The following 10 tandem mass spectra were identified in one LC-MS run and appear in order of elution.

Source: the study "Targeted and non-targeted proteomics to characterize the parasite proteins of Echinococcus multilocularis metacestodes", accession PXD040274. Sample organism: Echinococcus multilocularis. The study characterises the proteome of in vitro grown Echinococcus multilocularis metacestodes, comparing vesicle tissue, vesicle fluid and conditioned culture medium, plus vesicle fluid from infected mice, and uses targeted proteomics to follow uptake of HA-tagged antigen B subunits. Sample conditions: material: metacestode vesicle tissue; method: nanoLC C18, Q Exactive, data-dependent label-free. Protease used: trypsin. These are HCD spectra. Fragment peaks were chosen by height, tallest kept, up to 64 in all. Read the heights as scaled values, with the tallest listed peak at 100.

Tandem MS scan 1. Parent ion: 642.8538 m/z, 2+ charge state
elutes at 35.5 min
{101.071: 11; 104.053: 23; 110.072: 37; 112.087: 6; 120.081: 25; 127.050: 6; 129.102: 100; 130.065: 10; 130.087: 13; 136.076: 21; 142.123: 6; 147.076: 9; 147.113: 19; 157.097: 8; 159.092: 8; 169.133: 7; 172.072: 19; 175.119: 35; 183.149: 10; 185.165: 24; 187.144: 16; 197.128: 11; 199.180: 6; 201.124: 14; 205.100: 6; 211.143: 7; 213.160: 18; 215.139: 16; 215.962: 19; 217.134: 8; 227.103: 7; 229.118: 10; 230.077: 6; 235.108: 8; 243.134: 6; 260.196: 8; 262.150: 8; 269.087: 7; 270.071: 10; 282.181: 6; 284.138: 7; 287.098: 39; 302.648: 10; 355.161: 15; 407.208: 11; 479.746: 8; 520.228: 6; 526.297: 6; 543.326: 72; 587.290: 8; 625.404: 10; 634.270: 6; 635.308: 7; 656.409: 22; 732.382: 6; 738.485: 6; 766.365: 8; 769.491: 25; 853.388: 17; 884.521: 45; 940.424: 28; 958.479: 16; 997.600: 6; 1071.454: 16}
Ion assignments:
mz,ion
175.119,y1 +R
262.150,y2 +S
543.326,y5 +PIA
656.409,y6 +L
769.491,y7 +L
884.521,y8 +D
997.600,y9 +I
172.072,b2 +GN
287.098,b3 +D
526.297,y5-17
269.087,b3-18
270.071,b3-17
282.181,int PIA
112.087,immonium R-17
Interpretation: GNDIDLLPIASR selected as M+1 (99%)

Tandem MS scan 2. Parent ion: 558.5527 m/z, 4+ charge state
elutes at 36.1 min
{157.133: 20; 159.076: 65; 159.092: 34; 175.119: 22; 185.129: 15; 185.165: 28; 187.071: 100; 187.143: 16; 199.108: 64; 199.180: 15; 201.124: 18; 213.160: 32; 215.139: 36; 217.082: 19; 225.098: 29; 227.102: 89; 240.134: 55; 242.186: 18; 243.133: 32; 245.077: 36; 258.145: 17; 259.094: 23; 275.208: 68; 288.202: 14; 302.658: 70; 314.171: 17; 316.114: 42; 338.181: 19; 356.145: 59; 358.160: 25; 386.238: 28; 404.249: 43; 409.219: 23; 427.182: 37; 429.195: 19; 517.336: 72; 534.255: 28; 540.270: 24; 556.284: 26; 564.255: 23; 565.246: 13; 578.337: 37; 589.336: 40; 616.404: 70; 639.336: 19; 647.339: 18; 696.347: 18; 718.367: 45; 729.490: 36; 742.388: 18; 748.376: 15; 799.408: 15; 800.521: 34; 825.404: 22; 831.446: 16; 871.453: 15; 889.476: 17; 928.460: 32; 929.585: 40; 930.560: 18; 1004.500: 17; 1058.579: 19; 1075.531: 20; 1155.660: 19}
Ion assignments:
mz,ion
275.208,y2 +KK
404.249,y3 +E
517.336,y4 +I
616.404,y5 +V
729.490,y6 +L
800.521,y7 +A
1155.660,y10 +PEE
578.337,y10^2+
187.071,b2 +AD
316.114,b3 +E
429.195,b4 +L
799.408,b7 +LKE
928.460,b8 +E
1075.531,b9 +F
386.238,y3-18
159.076,a2
314.171,int EAL
356.145,int PEE
358.160,int DEL
427.182,int PEEA
534.255,int KEEF
540.270,int PEEAL
639.336,int PEEALV
Interpretation: ADELLKEEFPEEALVIEKK selected as M+1 (99%)

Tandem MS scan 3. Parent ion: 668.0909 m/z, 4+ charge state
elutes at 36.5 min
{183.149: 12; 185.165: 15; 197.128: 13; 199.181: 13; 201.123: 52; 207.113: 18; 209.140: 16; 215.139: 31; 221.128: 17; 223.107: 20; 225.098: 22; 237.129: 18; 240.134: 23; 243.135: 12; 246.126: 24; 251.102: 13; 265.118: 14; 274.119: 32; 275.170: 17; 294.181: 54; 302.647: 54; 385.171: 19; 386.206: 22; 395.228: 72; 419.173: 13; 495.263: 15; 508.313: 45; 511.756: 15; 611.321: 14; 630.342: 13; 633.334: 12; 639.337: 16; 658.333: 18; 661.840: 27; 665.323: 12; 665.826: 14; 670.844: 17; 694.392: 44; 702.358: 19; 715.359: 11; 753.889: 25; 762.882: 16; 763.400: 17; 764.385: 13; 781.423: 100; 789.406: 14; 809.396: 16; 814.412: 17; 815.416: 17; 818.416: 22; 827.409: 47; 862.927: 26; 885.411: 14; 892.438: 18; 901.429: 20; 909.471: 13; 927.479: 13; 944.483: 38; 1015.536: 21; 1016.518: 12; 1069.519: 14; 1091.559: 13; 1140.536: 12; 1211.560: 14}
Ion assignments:
mz,ion
294.181,y2 +FK
395.228,y3 +T
508.313,y4 +I
694.392,y5 +W
781.423,y6 +S
944.483,y7 +Y
1015.536,y8 +A
715.359,y12^2+
201.123,b2 +LS
386.206,b4 +GQ
670.844,b13^2+
762.882,b15^2+ +PS
827.409,b16^2+ +E
862.927,b17^2+ +A
763.400,y6-18
764.385,y6-17
927.479,y7-17
1069.519,y19-17^2+
240.134,b3-18
611.321,b12-18^2+
661.840,b13-18^2+
753.889,b15-18^2+
818.416,b16-18^2+
197.128,int IT-18
215.139,int IT
223.107,int YS-28
225.098,int SH
246.126,int SW-28
251.102,int YS
274.119,int SW
385.171,int PSEA
Interpretation: LSGQKPFLGSHSTPSEAYSWITFK selected as M+1 (99%)

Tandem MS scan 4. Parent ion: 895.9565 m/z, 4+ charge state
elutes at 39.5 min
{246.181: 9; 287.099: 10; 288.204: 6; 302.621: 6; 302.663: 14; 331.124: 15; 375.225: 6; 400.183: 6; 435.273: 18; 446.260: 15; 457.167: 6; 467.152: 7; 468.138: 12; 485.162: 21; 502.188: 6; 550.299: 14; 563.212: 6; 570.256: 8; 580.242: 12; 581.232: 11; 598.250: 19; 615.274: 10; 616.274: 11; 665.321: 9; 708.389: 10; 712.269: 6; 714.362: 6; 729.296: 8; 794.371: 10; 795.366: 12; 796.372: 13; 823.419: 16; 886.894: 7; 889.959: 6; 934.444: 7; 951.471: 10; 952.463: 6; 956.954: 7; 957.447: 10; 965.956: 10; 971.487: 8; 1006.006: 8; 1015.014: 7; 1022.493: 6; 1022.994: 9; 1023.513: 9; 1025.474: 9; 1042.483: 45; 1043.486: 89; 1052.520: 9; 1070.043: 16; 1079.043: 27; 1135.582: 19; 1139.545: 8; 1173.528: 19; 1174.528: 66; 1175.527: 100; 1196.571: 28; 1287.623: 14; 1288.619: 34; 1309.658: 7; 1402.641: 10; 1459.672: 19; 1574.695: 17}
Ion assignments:
mz,ion
246.181,y2 +VK
375.225,y3 +E
446.260,y4 +A
708.389,y6 +YV
823.419,y7 +D
951.471,y8 +Q
1052.520,y9 +T
1139.545,y10 +S
1196.571,y11 +G
1309.658,y12 +I
889.959,b16^2+
971.487,b17^2+ +Y
1015.014,b18^2+ +S
1079.043,b19^2+ +Q
1135.582,b20^2+ +L
934.444,y8-17
1006.006,b18-18^2+
1070.043,b19-18^2+
Interpretation: LIGTASTTKHENLHQFYSQLIGSTQDYVAEVK selected as M+2 (90%)

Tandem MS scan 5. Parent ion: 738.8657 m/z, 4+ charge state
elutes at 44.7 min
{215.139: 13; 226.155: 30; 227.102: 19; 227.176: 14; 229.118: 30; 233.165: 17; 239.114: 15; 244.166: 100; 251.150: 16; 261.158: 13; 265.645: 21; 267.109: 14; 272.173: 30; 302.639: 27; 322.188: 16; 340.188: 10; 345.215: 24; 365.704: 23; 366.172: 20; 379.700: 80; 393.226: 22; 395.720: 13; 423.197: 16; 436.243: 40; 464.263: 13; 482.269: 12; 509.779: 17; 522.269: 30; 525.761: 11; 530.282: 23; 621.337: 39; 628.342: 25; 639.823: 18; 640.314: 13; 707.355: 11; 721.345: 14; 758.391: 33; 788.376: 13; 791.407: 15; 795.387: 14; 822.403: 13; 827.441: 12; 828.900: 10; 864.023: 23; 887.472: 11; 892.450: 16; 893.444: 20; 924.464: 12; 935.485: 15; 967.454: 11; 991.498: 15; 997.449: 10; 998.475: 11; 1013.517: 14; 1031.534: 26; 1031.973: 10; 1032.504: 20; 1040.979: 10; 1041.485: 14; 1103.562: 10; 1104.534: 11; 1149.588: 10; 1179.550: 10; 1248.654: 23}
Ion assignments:
mz,ion
244.166,y2 +PK
345.215,y3 +T
482.269,y4 +H
827.441,y7 +TMI
1031.534,y9 +GF
967.454,y16^2+
1040.979,y17^2+ +F
229.118,b2 +VE
366.172,b3 +H
423.197,b4 +G
522.269,b5 +V
621.337,b6 +V
758.391,b7 +H
379.700,b7^2+
436.243,b8^2+ +L
509.779,b9^2+ +F
340.188,b9^3+
1149.588,b10 +M
639.823,b11^2+ +E
721.345,b12^2+ +Y
226.155,y2-18
464.263,y4-18
1013.517,y9-18
828.900,y14-17^2+
1031.973,y17-18^2+
1104.534,b19-18^2+
233.165,int LF-28
239.114,int HT
251.150,int HL
261.158,int LF
267.109,int EH
393.226,int HGVV
1041.485,y17^2+ isotope
Interpretation: VEHGVVHLFMEYLDNHGFTMIHTPK selected as M+1 (99%)

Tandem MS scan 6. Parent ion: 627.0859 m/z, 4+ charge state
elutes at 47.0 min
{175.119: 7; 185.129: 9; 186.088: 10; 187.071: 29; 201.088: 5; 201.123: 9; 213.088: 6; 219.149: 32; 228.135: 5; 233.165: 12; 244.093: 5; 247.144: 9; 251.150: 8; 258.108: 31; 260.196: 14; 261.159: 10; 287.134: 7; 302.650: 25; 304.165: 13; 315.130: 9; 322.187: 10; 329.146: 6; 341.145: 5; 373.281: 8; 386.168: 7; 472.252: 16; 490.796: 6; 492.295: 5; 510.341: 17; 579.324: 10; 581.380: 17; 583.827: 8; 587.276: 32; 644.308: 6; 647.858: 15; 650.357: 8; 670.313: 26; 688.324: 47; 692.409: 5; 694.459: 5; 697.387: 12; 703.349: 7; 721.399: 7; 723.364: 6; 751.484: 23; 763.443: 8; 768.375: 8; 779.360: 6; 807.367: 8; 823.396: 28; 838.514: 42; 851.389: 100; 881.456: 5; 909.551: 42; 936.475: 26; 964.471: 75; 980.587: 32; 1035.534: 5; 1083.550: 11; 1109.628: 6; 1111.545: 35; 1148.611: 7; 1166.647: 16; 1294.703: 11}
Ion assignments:
mz,ion
260.196,y2 +LK
373.281,y3 +L
510.341,y4 +H
581.380,y5 +A
694.459,y6 +I
751.484,y7 +G
838.514,y8 +S
909.551,y9 +A
980.587,y10 +A
490.796,y10^2+
1109.628,y11 +E
1166.647,y12 +G
583.827,y12^2+
1294.703,y14 +GA
647.858,y14^2+
697.387,y15^2+ +V
472.252,b4
587.276,b5 +D
688.324,b6 +T
851.389,b7 +Y
964.471,b8 +L
1111.545,b9 +F
670.313,b6-18
823.396,a7
936.475,a8
1083.550,a9
185.129,int IA
186.088,int GAG
187.071,int GE
201.088,int EA
201.123,int LS
219.149,int FV-28
228.135,int VGA
233.165,int LF-28
247.144,int FV
251.150,int HL
258.108,int AGE
261.159,int LF
287.134,int AASG
304.165,int FVG
315.130,int GAGE
322.187,int IAH
329.146,int AGEA
Interpretation: RLSDDTYLFVGAGEAASGIAHLLK selected as M+1 (99%)

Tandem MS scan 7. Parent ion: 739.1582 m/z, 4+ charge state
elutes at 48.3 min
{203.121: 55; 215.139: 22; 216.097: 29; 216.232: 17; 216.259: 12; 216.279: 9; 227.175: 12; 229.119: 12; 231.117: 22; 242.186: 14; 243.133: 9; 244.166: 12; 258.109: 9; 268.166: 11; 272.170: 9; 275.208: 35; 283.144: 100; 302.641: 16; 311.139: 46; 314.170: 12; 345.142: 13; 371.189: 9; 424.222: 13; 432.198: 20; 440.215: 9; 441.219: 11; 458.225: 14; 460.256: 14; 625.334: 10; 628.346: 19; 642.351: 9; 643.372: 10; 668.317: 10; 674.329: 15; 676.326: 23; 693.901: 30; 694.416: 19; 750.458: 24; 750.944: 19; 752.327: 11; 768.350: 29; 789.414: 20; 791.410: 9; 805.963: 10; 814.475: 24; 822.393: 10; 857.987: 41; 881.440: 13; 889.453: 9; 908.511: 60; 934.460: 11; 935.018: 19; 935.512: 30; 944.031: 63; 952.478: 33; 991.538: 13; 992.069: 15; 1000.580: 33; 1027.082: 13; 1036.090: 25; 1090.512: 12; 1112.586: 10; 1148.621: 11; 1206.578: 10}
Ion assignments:
mz,ion
275.208,y2 +KK
643.372,y10^2+
693.901,y11^2+ +T
814.475,y13^2+ +QI
857.987,y14^2+ +S
908.511,y15^2+ +T
944.031,y16^2+ +A
1000.580,y17^2+ +L
1036.090,y18^2+ +A
311.139,b2 +YF
424.222,b3 +L
768.350,b6 +SQE
881.440,b7 +L
952.478,b8 +A
805.963,y13-17^2+
935.018,y16-18^2+
935.512,y16-17^2+
1027.082,y18-18^2+
934.460,b8-18
283.144,a2
215.139,int IT
216.097,int SQ
227.175,int LL
242.186,int LK
243.133,int EL
258.109,int QE
314.170,int ELA
345.142,int SQE
371.189,int QEL
458.225,int LSQE
Interpretation: YFLSQELALATSQITELQREELLKK selected as M+2 (99%)

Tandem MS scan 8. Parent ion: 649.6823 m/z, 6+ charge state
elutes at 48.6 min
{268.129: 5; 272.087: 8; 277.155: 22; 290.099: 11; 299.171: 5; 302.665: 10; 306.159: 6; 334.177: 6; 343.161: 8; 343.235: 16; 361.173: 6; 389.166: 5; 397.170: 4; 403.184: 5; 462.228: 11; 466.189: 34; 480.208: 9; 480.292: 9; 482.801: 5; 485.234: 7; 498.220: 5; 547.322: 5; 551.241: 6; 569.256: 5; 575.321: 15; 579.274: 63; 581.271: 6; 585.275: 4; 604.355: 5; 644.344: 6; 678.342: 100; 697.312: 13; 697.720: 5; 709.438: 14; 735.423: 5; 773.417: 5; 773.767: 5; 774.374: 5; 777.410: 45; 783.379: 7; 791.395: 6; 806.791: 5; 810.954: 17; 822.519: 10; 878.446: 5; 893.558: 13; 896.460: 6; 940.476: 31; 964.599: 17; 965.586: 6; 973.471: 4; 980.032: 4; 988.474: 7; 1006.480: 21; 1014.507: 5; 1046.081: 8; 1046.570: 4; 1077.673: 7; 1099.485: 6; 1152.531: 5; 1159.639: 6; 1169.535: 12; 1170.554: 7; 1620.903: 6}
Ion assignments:
mz,ion
343.235,y3 +PVK
480.292,y4 +H
709.438,y6 +TK
822.519,y7 +L
893.558,y8 +A
964.599,y9 +A
482.801,y9^2+
1077.673,y10 +L
1620.903,y15
810.954,y15^2+
1046.081,y19^2+
697.720,y19^3+
735.423,y20^3+ +I
1159.639,y21^2+ +N
277.155,b2 +YL
774.374,b7
973.471,b9 +AQ
272.087,int SSD-18
290.099,int SSD
343.161,int NID
389.166,int SSDV
397.170,int PDPS
403.184,int LSSD
485.234,int PSTAQ
498.220,int PDPST
569.256,int PDPSTA
Interpretation: YLPDPSTAQLSSDVVNIDLNKPMSEVLAALTKHPVK selected as M+2 (85%)

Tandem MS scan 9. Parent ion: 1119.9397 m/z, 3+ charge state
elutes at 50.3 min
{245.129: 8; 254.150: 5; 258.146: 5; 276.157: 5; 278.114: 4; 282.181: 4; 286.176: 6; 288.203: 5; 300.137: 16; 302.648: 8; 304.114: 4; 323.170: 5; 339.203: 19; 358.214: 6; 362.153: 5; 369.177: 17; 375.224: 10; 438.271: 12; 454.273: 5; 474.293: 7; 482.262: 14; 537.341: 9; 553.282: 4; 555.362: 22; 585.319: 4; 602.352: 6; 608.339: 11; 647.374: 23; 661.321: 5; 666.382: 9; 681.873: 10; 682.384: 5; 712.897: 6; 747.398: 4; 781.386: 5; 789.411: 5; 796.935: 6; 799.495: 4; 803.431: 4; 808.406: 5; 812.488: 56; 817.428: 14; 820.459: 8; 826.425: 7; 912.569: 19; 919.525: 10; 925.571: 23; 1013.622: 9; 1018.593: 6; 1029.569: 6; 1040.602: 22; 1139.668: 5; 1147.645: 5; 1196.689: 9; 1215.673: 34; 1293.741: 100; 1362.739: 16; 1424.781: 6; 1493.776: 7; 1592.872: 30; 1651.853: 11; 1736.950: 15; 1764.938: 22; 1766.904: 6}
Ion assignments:
mz,ion
276.157,y2 +EK
375.224,y3 +V
474.293,y4 +V
602.352,y5 +Q
812.488,y7 +PL
925.571,y8 +L
1040.602,y9 +D
1139.668,y10 +V
1196.689,y11 +G
1293.741,y12 +P
647.374,y12^2+
1424.781,y13 +M
712.897,y13^2+
1592.872,y15 +PA
796.935,y15^2+
286.176,b3 +SVV
555.362,b5 +LR
912.569,b8 +PFI
1013.622,b9 +T
1215.673,b11 +SD
608.339,b11^2+
1362.739,b12 +F
681.873,b12^2+
1493.776,b13 +M
747.398,b13^2+
1651.853,b15 +TG
826.425,b15^2+
1764.938,b16 +L
258.146,y2-18
585.319,y5-17
789.411,b14-17^2+
817.428,b15-18^2+
1736.950,a16
245.129,int PF
254.150,int PGV
282.181,int LPA
300.137,int PAM
304.114,int TSD
339.203,int PLQ
358.214,int PFI
369.177,int PGVD
438.271,int PLQV
482.262,int PGVDL
537.341,int PLQVV
553.282,int PAMPGV
661.321,int PFITSD
666.382,int PLQVVE
Interpretation: SVVLRPFITSDFMTGLPAMPGVDLPLQVVEK selected as M+1 (99%)

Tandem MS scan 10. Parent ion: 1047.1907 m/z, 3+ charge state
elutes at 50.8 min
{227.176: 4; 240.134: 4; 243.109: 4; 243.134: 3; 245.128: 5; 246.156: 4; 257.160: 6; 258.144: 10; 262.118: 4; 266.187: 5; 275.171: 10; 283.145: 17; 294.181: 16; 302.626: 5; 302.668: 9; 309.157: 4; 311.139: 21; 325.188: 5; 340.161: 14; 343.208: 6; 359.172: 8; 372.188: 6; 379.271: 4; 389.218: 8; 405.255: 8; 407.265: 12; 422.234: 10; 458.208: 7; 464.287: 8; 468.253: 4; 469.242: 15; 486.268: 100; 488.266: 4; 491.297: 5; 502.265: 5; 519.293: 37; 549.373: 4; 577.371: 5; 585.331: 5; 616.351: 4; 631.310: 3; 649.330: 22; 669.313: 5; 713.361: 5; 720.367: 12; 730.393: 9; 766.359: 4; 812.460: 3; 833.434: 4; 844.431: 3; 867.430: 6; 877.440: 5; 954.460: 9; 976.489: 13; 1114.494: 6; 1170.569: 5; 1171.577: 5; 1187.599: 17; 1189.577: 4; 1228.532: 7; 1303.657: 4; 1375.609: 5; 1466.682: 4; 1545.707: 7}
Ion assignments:
mz,ion
275.171,y2 +QK
389.218,y3 +N
486.268,y4 +P
649.330,y5 +Y
720.367,y6 +A
867.430,y7 +F
954.460,y8 +S
1114.494,y9 +C[+57.0215]
1228.532,y10 +N
1375.609,y11 +F
1545.707,y13 +GL
976.489,y17^2+
311.139,b2 +FY
458.208,b3 +F
669.313,b5 +PN
766.359,b6 +P
1187.599,b10
257.160,y2-18
258.144,y2-17
372.188,y3-17
468.253,y4-18
469.242,y4-17
1170.569,b10-17
283.145,a2
243.109,int NQ
245.128,int FP
262.118,int FN
294.181,int PPV
309.157,int PNP
325.188,int PLN
340.161,int PNQ
359.172,int FPN
407.265,int PPVL
464.287,int PPVLG
519.293,int PPPLN
577.371,int PPVLGL
1171.577,b10-17 isotope
Interpretation: FYFPNPPPLNPPVLGLFNC[+57.0215]SFAYPNQK selected as M+1 (95%)